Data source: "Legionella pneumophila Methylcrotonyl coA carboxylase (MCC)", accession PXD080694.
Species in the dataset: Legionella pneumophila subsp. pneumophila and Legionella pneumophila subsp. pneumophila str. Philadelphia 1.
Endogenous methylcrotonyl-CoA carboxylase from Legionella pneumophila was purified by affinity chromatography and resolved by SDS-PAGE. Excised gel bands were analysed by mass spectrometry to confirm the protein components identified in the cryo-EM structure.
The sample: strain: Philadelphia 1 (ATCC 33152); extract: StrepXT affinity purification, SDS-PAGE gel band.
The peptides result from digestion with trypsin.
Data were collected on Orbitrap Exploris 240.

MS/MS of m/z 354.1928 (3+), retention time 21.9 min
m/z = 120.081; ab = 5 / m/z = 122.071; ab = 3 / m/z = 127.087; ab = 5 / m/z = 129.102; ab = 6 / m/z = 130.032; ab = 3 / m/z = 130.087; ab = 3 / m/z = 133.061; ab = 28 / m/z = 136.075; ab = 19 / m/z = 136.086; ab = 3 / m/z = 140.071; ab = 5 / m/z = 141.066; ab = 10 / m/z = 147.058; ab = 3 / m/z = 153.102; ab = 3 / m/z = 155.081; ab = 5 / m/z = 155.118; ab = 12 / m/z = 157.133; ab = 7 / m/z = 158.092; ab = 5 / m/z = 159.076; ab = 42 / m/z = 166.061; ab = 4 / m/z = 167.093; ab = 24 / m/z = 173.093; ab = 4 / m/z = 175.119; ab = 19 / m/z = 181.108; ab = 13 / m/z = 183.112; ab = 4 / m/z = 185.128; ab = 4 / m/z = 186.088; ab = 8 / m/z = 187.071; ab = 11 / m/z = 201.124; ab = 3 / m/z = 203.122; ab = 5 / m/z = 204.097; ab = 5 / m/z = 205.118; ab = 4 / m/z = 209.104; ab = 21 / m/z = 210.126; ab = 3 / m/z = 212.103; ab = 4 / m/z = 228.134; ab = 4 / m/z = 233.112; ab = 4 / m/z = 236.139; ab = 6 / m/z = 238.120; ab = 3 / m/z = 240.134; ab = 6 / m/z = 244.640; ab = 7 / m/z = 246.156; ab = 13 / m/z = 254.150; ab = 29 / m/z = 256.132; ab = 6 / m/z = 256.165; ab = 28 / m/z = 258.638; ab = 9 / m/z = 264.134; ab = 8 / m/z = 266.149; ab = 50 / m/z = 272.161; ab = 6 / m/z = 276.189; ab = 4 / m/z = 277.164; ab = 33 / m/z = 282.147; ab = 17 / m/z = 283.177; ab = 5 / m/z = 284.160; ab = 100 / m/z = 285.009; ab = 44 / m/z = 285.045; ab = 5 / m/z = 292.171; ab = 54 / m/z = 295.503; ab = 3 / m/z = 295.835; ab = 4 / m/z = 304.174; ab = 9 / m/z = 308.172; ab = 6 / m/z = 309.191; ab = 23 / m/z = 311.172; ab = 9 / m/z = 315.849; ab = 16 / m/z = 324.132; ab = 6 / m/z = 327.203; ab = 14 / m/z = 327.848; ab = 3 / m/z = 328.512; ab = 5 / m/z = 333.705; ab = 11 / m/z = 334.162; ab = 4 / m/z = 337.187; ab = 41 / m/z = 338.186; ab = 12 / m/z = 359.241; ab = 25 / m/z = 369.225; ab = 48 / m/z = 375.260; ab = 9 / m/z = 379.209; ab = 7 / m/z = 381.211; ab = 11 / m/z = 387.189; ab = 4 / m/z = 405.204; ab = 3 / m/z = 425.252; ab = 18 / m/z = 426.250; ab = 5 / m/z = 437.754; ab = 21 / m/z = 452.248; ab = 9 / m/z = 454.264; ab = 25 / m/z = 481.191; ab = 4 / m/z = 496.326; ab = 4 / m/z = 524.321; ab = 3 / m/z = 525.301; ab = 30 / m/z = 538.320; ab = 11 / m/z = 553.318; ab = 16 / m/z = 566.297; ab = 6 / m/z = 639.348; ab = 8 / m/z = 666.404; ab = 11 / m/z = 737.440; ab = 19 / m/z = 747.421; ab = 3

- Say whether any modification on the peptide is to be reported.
  The answer is no.

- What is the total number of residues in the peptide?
  9 residues.

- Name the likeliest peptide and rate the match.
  {"EGHQHLLAR": "highly likely"}

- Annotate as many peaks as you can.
  y1 (175.12) | y2 (246.16) | y3 (359.24) | y6 (737.44) | y6++ (369.23) | y7++ (437.75) | y7+++ (292.17) | b2 (187.07) | b3 (324.13) | y1-NH3 (158.09) | a2 (159.08)